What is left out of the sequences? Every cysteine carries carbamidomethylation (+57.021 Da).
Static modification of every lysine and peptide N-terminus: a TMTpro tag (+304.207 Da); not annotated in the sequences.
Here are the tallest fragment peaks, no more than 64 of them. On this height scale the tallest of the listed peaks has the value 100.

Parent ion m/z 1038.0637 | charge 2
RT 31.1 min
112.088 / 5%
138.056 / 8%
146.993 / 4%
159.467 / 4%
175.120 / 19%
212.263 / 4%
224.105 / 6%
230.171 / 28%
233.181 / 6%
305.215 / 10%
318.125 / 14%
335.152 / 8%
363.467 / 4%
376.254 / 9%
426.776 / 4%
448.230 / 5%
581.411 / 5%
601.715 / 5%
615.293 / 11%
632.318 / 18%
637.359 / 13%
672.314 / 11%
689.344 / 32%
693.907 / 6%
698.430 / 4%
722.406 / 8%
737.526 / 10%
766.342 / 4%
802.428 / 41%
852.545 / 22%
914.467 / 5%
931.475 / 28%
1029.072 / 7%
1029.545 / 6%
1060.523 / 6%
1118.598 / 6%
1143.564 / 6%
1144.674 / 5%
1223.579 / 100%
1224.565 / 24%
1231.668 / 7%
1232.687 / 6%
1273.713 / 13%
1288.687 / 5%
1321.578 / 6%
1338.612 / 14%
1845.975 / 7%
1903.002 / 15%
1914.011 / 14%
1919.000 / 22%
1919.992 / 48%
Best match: KDYEEIGPSICR
Confidence in the match: 99%
Modifications: only the fixed ones | Molecular formula: C78[13C]14H149N19[15N]4O28S | Monoisotopic mass: 2074.1014 Da | Intensity explained: 60% | Backbone bonds with an ion: 10 of 11 | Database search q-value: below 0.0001 | From protein: Actin-related protein 3 (Actr3, Q99JY9) | Residues: 398-409 | Precursor neutral mass: 2074.113 Da | Residues the ladder does not order: P8-S9
Peak assignments: 175.120 y1, 335.152 y2, 448.230 y3, 632.318 y5, 689.344 y6, 802.428 y7, 931.475 y8, 1060.523 y9, 1223.579 y10, 1338.612 y11, 737.526 b1, 852.545 b2, 1144.674 b4, 1273.713 b5, 693.907 b6++, 722.406 b7++, 318.125 y2-NH3, 615.293 y5-NH3, 672.314 y6-NH3, 1321.578 y11-NH3, 1029.072 prec-H2O++, 1029.545 prec-NH3++, 112.088 imm R-NH3, 305.215 intact tag

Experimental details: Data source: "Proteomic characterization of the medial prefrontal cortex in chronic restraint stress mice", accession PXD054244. The biological source of the sample is Mus musculus. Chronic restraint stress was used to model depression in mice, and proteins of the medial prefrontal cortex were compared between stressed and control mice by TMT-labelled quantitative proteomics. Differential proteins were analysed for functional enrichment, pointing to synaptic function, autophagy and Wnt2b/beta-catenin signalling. Medial prefrontal cortex lysed in SDS buffer with protease inhibitors, reduced with DTT, alkylated with iodoacetamide, acetone precipitated, digested, TMT labelled; LC-MS/MS on Orbitrap Fusion Lumos. Recorded for this sample: material: medial prefrontal cortex. enzyme=trypsin. Instrument = Orbitrap Fusion Lumos.